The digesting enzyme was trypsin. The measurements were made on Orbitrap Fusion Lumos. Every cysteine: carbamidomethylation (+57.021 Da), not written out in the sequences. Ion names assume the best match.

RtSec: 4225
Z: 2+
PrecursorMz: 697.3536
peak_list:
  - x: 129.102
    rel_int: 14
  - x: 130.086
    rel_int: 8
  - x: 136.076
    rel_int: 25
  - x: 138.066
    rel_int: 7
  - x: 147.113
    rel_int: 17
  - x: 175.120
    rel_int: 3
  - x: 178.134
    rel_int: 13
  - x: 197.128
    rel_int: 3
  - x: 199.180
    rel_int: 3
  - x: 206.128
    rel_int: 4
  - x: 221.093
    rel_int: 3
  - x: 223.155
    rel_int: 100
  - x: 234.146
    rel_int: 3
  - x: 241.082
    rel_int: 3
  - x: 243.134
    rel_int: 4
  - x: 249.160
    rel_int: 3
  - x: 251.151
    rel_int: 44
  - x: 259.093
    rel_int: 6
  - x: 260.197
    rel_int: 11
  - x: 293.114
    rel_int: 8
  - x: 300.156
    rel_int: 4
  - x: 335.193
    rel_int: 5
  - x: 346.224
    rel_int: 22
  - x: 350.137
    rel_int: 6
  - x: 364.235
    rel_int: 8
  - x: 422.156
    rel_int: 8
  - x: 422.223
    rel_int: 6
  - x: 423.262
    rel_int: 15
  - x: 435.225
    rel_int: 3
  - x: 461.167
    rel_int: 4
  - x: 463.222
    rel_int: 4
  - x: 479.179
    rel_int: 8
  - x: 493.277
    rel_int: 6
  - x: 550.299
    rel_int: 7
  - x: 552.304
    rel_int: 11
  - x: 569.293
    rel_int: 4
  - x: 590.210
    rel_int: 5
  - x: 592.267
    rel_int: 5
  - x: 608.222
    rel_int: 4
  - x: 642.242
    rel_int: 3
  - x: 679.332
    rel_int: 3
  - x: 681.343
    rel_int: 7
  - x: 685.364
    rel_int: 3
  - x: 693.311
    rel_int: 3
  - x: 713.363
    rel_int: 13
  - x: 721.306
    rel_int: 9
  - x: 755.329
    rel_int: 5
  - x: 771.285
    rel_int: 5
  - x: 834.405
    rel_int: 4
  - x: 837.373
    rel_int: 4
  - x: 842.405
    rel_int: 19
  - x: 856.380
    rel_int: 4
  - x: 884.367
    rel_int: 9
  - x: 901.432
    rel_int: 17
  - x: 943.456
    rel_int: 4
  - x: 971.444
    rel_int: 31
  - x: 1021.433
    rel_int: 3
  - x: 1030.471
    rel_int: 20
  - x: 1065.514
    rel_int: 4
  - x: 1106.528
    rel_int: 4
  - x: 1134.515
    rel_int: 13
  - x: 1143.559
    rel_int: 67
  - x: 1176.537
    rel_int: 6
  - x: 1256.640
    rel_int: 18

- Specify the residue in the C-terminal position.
  K = lysine.

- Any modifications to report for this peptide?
  No reportable modification.

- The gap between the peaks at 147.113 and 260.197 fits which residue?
  The step is 113.084; leucine or isoleucine (L/I) has residue mass 113.084 and matches it.

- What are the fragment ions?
  129.102: y1-18 | 130.086: y1-17 | 136.076: imm. Y | 147.113: y1 | 221.093: internal-GY | 223.155: a2 | 241.082: internal-EE-18 | 243.134: internal-IE | 251.151: b2 | 259.093: internal-EE | 260.197: y2 | 293.114: internal-YE | 300.156: internal-IEG | 346.224: b3-18 | 350.137: internal-EGY | 364.235: b3 | 422.156: internal-YEE | 423.262: y3 | 463.222: internal-IEGY | 479.179: internal-EGYE | 493.277: b4 | 550.299: b5 | 552.304: y4 | 681.343: y5 | 685.364: a6 | 713.363: b6 | 842.405: b7 | 901.432: y7 | 943.456: a8 | 971.444: b8 | 1030.471: y8 | 1134.515: b9 | 1143.559: y9 | 1256.640: y10

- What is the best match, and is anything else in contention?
  #1 HIIEGYEEYLK (confidence 99%)

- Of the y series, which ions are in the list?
  y1, y2, y3, y4, y5, y7, y8, y9 and y10.

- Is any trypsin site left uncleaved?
  No missed cleavages.

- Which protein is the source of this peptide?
  Thioredoxin domain-containing protein 17 (g.16928, A0A1B6GSX8, Cuerna arida), residues 5 to 15.